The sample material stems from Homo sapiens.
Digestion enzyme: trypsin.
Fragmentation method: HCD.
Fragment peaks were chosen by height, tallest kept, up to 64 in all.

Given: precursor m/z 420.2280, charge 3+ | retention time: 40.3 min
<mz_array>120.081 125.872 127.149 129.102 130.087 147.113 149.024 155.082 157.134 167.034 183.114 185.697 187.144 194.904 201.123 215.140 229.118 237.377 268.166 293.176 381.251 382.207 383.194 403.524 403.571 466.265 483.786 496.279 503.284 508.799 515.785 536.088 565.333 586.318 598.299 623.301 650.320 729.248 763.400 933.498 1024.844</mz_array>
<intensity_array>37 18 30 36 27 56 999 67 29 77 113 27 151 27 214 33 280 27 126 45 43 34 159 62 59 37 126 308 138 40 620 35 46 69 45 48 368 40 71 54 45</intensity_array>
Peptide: LDPGLIM(ox)EQVK [secure, 99%]
Formula: C55H95N13O18S | Mass error: -1.4 ppm | Protein's organism: Homo sapiens | Residues whose order the peaks leave open: L1-D2, E8-V10
Interpreted peaks: 515.785 is y9++, 650.320 is y5, 496.279 is b5, 229.118 is b2, 201.123 is a2, 383.194 is b4, 503.284 is y4, 268.166 is int. PGL, 483.786 is y9-CH4SO++, 763.400 is y6, 586.318 is y5-CH4SO, 155.082 is int. PG, 147.113 is y1, 933.498 is y8, 381.251 is int. PGLI, 129.102 is y1-H2O, 382.207 is y6++, 130.087 is y1-NH3